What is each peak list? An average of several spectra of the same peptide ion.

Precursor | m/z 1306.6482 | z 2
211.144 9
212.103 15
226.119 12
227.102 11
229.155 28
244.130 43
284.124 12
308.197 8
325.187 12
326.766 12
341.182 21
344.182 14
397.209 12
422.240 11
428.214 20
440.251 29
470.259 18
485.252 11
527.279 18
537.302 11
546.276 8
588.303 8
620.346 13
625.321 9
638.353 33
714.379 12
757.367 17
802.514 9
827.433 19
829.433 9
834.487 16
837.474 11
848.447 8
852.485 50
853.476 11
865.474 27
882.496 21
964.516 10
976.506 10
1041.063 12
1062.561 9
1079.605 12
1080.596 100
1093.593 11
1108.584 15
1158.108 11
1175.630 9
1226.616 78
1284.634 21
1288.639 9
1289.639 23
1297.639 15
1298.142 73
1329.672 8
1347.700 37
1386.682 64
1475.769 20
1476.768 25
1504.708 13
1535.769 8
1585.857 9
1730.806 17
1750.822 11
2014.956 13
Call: RIAFVTGHPEYDAQTLAQEYFR
Assignment confidence: 60%
Competing matches: none close
Peaks accounted for: a10 (1080.60); y10 (1226.62); p-NH3++ (1298.14); b12 (1386.68); b8-NH3 (865.47); b8 (882.50); y14 (1730.81); p-H2O++ (1297.64); b10 (1108.58); y12 (1504.71); y3 (485.25)

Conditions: Sample species: Escherichia coli. Fragment ions were generated by HCD.